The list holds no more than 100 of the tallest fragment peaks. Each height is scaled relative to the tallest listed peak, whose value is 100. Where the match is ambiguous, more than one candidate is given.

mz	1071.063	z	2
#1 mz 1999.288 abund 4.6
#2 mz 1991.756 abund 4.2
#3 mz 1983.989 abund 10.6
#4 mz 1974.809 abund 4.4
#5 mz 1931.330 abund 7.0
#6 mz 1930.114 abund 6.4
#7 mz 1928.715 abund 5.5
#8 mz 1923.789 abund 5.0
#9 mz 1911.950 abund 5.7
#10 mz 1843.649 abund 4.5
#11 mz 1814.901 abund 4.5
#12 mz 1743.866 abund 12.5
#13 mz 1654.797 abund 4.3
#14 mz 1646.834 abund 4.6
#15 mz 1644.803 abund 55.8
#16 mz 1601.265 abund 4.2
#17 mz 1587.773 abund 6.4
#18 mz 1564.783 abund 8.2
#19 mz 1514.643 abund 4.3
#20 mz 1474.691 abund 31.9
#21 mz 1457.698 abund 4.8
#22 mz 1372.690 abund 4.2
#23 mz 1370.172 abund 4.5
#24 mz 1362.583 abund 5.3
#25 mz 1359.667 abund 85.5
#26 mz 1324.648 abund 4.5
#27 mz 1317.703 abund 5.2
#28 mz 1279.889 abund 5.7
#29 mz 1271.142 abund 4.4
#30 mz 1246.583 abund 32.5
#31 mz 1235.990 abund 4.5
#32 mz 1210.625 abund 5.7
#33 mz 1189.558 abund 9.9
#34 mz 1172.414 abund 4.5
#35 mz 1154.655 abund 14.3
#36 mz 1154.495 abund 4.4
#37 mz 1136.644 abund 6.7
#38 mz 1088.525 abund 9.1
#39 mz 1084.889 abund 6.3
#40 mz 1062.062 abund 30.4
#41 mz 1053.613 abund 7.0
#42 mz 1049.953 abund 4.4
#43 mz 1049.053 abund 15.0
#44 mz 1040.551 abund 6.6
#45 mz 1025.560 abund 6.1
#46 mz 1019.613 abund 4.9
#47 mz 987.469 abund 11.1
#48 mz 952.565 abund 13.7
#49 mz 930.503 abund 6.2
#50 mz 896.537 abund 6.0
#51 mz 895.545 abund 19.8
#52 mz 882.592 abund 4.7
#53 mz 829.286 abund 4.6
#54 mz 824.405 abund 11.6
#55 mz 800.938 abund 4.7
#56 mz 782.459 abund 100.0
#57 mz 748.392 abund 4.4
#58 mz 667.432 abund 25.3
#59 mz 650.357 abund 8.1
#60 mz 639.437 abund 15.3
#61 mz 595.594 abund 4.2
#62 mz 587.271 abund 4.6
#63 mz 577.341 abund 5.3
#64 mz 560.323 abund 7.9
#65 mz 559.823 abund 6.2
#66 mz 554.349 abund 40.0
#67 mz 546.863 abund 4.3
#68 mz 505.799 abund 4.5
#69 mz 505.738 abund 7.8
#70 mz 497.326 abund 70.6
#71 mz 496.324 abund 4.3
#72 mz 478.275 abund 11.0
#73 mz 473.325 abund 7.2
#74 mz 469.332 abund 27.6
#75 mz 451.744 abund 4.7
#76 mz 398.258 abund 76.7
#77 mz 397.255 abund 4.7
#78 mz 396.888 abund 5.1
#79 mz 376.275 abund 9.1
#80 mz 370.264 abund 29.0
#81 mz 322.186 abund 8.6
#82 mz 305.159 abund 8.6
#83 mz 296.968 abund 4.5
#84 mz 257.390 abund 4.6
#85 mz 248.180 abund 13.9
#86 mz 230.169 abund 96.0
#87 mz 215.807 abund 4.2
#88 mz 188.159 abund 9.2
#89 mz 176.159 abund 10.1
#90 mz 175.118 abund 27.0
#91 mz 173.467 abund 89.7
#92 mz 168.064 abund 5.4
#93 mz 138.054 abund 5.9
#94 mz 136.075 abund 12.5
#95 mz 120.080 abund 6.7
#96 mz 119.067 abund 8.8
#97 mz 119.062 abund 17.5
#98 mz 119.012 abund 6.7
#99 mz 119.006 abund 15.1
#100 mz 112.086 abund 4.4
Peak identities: 175.118 y1 +R, 322.186 y2 +F, 478.275 y4 +GV, 577.341 y5 +V, 824.405 y7 +SC[+57.0215], 987.469 y8 +Y, 1088.525 y9 +T, 1189.558 y10 +T, 1246.583 y11 +G, 1359.667 y12 +L, 1474.691 y13 +D, 1587.773 y14 +I, 1644.803 y15 +G, 1743.866 y16 +V, 1814.901 y17 +A, 398.258 b2 +[+229.1629]-PA, 497.326 b3 +V, 554.349 b4 +G, 667.432 b5 +I, 782.459 b6 +D, 895.545 b7 +L, 952.565 b8 +G, 1053.613 b9 +T, 1154.655 b10 +T, 1564.783 b13 +YSC[+57.0215], 305.159 y2-NH3, 560.323 y5-NH3, 1136.644 b10-H2O, 370.264 a2, 469.332 a3, 639.437 a5, 1062.062 precursor-H2O²⁺, 112.086 imm R-NH3, 120.080 imm F, 136.075 imm Y, 230.169 whole tag
Candidate: [+229.1629]-PAVGIDLGTTYSC[+57.0215]VGVFR
Probability correct: 99%
PTMs: a TMT 6/10/11-plex tag on the N-terminus and carbamidomethylation on C13; Elemental formula: C93[13C]4H154N23[15N]O28S; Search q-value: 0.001; Protein: Heat shock protein 70-like protein (CTHT_0007430, G0RYP6); Location: 3-20; Termini: one end was not made by the enzyme

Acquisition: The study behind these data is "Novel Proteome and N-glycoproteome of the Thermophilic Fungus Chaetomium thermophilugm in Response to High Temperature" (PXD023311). Sample origin: Thermochaetoides thermophila. Sample details: strain: CGMCC 3.17990; material: mycelium; medium: CCM medium; time: 3 days growth; temperature: 30, 50 and 55 °C mixed in one TMT set; fraction: 3. The proteins were cleaved with trypsin. The spectra come from Q Exactive Plus, and fragmentation was by HCD.